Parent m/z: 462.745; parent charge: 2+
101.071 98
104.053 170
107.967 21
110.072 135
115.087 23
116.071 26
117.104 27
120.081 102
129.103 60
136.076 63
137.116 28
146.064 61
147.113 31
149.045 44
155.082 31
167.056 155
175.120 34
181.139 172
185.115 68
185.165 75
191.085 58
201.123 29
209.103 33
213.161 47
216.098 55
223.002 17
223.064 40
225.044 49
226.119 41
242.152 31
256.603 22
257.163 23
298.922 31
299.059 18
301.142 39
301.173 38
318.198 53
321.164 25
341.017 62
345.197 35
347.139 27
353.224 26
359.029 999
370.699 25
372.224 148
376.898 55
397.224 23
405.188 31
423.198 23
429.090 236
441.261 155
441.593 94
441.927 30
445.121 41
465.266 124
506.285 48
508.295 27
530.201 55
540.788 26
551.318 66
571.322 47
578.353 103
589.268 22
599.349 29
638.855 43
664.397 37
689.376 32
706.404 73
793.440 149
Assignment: MSQLFHR[Label:13C(6)]
ID confidence: 0.99
Chemical formula: C34[13C]6H63N13O10S
Intensity explained: 28%
Bonds covered: 6 of 6
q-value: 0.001
Protein match: E3 ubiquitin-protein ligase TRIP12 (TRIP12, Q14669)
Protein positions: 423-429
Protein's organism: Homo sapiens
Precursor neutral mass: 923.475 Da
Residues the ladder does not order: none
Fragment ions: imm. Q (101.071), imm. M (104.053), imm. H (110.072), imm. F (120.081), y1 (181.139), a2 (191.085), y2-NH3 (301.173), y2 (318.198), y5-NH3 2+ (345.197), b3 (347.139), y6 2+ (397.224), y3 (465.266), y4 (578.353), y5-NH3 (689.376), y5 (706.404), y6 (793.440)

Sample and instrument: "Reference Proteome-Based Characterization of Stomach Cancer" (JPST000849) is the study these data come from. Sample source (organism): Homo sapiens. Recorded for this sample: strain: SNU-1; material: cells; health: stomach cancer; fraction: fraction 7. The digestion used trypsin. Peptides were fragmented with HCD and the spectra were recorded on Q Exactive.